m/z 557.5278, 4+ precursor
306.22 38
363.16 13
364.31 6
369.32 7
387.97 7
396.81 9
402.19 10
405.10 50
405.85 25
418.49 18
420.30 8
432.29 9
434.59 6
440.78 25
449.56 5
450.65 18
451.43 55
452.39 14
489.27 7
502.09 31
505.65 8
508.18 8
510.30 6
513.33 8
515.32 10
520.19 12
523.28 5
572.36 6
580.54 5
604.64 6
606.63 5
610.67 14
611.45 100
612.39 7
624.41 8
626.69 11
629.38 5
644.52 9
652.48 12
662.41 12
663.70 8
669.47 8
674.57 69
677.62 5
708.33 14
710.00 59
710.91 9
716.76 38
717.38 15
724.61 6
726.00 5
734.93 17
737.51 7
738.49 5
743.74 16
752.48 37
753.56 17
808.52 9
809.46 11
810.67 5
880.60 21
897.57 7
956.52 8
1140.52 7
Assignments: 451.43 y1+, 611.45 y2+, 306.22 y2++, 724.61 y3+, 674.57 y8++, 710.00 y9++, 897.57 y12++, 662.41 b3+, 809.46 b4+, 880.60 b5+, 489.27 b6++, 1140.52 b7+, 652.48 b8++, 716.76 b9++, 752.48 b10++, 452.39 y1+ isotope, 612.39 y2+ isotope
ID: [iTRAQ8plex]-ENNM[Oxidation]APYYEALC[Carbamidomethyl]K[iTRAQ8plex] (99%)
Chemical formula: C83[13C]14H151N23[15N]2O30S2; Precursor mass error: -4.0 ppm; Bonds covered: 11 of 12; Precursor neutral mass: 2226.082 Da; Residues whose order the peaks leave open: none

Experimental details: Sample from Rattus rattus. Rat INS-1E insulinoma cells were treated with palmitate or thapsigargin over a time course (0, 4, 16, 24 h) in biological duplicate, each set labelled with iTRAQ 8-plex. The study maps the beta-cell proteome response to lipotoxicity and ER stress. Recorded for this sample: material: INS-1E insulinoma cells; strain: INS-1E. The digest was prepared with trypsin. Instrument used: LTQ Orbitrap Velos. Fragmentation used: CID. Fragment m/z values are accurate only to about 0.5.